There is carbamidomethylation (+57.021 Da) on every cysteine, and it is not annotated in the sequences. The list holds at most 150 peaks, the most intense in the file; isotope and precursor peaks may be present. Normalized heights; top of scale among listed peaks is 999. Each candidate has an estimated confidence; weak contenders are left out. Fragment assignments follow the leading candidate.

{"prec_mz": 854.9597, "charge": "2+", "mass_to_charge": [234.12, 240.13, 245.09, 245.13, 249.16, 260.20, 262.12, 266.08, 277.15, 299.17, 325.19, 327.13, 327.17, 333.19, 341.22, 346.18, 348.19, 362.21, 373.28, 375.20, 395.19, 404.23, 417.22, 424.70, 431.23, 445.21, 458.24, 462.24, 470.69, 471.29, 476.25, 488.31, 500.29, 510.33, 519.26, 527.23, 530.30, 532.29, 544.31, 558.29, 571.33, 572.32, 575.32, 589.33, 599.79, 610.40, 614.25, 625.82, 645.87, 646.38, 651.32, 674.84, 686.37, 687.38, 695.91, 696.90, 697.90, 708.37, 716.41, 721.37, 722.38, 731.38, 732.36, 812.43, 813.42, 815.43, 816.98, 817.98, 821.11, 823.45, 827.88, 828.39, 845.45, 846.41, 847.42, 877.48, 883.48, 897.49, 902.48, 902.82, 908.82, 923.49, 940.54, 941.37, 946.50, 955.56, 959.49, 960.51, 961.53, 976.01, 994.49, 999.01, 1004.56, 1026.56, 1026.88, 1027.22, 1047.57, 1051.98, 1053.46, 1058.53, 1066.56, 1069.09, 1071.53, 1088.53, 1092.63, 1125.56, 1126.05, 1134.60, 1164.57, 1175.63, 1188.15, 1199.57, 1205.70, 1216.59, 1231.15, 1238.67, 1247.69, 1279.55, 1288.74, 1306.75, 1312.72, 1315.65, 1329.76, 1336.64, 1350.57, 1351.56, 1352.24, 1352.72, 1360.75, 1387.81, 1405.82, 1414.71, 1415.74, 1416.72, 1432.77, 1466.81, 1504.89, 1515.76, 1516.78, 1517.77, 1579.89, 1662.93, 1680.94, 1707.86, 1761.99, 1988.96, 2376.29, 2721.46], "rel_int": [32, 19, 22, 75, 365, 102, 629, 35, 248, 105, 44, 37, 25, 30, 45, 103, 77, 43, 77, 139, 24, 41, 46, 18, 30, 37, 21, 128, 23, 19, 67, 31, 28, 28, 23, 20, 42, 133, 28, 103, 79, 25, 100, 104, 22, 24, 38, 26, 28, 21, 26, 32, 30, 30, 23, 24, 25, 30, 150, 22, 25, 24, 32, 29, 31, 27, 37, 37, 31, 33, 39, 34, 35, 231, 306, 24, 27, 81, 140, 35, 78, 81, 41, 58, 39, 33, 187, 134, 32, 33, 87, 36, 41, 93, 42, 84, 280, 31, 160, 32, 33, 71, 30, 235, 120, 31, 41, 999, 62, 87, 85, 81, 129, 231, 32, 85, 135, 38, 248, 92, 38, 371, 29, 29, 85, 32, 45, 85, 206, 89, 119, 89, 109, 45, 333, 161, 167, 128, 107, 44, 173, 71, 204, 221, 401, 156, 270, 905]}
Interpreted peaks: 249.16 [a(2)+], 277.15 [b(2)+], 299.17 [IAN internal], 333.19 [y(2)+], 348.19 [b(3)+], 404.23 [y(3)+], 445.21 [b(4)-NH3+], 462.24 [b(4)+], 532.29 [y(4)+], 558.29 [b(5)-NH3+], 575.32 [b(5)+], 708.37 [y(13)-NH3++], 716.41 [y(6)+], 731.38 [b(7)-H2O+], 732.36 [b(7)-NH3+], 845.45 [b(8)-NH3+], 1047.57 [y(9)+], 1134.60 [y(10)+], 1247.69 [y(11)+], 1415.74 [y(13)-NH3+], 1432.77 [y(13)+]
Top hit: YIANISSLMAIQAWK (confident)
Elemental formula: C79H125N19O21S
Error: +1.8 ppm
Bond coverage: 9 of 14
Protein's organism: Nematostella vectensis
Order taken from the database: Y1-I2, S7-M9, A10-I11, W14-K15

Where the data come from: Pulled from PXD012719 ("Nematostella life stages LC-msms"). organism=Nematostella vectensis. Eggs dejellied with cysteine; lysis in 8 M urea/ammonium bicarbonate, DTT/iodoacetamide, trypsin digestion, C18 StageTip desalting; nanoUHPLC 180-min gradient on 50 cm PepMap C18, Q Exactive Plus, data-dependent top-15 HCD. Enzymatic digestion was performed using trypsin. Where isotope peaks gave a fragment's charge, it was converted to its singly charged m/z.